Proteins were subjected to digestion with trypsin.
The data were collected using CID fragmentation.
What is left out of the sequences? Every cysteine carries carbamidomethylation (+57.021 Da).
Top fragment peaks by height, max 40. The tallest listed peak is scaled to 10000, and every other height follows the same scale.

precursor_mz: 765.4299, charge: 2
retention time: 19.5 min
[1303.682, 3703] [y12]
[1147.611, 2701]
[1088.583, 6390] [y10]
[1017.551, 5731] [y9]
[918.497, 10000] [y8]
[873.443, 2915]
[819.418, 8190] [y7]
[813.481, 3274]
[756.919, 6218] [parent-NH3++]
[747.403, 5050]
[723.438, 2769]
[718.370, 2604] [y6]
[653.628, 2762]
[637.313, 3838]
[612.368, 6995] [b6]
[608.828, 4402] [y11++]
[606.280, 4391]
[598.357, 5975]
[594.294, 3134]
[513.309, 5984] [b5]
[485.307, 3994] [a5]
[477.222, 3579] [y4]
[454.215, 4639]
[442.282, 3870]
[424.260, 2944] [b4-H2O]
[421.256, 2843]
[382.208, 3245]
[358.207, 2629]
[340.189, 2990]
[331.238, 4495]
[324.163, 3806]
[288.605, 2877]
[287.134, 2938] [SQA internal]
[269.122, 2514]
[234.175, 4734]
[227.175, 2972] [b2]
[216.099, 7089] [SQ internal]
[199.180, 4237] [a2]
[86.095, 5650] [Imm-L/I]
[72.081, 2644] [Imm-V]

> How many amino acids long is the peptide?
Its length is 14 residues.

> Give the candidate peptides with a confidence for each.
IISQAVVTIQACAR (high)

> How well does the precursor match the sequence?
Compared with the calculated m/z (765.4271), the error amounts to +3.7 ppm.

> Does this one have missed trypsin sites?
No missed sites.

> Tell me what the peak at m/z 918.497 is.
Identity of m/z 918.497: y8 - the last 8 residues (VTIQACAR), charge 1+.